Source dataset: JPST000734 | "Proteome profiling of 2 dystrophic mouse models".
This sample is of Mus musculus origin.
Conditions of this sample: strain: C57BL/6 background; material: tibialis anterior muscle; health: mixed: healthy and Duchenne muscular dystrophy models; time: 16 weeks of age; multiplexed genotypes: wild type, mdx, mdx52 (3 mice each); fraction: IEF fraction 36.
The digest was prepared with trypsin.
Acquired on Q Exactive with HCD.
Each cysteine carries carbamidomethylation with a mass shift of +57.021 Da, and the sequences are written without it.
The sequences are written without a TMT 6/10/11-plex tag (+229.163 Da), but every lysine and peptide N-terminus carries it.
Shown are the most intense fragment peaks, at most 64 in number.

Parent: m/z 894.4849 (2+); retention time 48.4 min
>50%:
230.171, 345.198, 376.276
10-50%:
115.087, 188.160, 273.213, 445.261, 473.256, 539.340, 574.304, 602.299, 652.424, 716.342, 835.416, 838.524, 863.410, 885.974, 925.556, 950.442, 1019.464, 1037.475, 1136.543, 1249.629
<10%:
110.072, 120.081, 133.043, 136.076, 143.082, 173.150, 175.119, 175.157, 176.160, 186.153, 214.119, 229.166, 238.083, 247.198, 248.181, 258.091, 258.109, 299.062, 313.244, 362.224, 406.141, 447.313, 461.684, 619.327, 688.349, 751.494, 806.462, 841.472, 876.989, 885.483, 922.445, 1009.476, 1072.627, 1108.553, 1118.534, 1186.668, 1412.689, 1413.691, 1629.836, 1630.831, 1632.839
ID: N[+0.9840]QENFSSVLYK (confidence 0.99)
Calculated mass: 1786.9507 Da
Mass error: +2.5 ppm
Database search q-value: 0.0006
Protein: Nebulin (Neb, A0A571BF58)
Species: Mus musculus
Neutral mass: 1786.955 Da
Fragment ions:
376.276 → y1
539.340 → y2
652.424 → y3
751.494 → y4
838.524 → y5
925.556 → y6
1072.627 → y7
1186.668 → y8
345.198 → b1
473.256 → b2
602.299 → b3
716.342 → b4
863.410 → b5
950.442 → b6
1037.475 → b7
1136.543 → b8
1249.629 → b9
1412.689 → b10
1019.464 → b7-H2O
1118.534 → b8-H2O
445.261 → a2
574.304 → a3
688.349 → a4
835.416 → a5
922.445 → a6
1009.476 → a7
1108.553 → a8
885.483 → prec-H2O 2+
885.974 → prec-NH3 2+
258.109 → int QE
120.081 → immonium F
136.076 → immonium Y
230.171 → cleaved tag
1413.691 → b10 isotope